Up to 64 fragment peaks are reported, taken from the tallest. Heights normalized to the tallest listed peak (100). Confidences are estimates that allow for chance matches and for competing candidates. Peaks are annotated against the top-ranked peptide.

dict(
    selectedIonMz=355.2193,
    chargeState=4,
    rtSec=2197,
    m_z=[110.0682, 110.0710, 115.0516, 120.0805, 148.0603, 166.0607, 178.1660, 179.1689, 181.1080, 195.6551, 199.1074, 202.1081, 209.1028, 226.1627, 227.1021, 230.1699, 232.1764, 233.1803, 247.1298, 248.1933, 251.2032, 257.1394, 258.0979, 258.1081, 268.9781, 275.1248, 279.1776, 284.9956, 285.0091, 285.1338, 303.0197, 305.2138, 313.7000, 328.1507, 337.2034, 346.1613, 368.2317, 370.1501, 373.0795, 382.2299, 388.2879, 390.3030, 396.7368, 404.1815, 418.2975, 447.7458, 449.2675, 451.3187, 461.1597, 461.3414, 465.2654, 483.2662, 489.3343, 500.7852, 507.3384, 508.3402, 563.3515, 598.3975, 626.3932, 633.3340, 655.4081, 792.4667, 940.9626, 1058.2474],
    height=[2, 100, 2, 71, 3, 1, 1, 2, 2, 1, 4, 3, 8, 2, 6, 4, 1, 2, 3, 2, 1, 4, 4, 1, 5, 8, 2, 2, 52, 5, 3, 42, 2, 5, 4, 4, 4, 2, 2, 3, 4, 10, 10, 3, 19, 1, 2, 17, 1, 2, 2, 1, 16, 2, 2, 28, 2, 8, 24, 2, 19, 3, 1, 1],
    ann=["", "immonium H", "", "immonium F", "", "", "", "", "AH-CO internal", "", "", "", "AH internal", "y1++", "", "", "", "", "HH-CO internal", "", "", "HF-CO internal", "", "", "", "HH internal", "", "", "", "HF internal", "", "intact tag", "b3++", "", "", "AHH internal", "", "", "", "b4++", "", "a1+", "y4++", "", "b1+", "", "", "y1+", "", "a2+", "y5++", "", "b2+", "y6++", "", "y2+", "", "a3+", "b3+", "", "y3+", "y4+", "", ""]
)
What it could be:
#1 [+304.2071]-LAHHFGK[+304.2071] (99%)
PTMs: a TMTpro tag on the N-terminus and a TMTpro tag on K7 | Chemical formula: C54[13C]14H106N14[15N]4O14 | Error: -0.4 ppm | Cleavages seen: 6 of 6 | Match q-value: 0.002 | Protein: Hemoglobin subunit beta (HBB, P68871) | Location: 115-121 | Neutral mass: 1416.848 Da | Specificity: one end was not made by the enzyme | Residues whose order the peaks leave open: none

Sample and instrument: Sample origin: Homo sapiens. Proteins were cut into peptides with trypsin. Instrument: Orbitrap Exploris 480; fragmentation: HCD.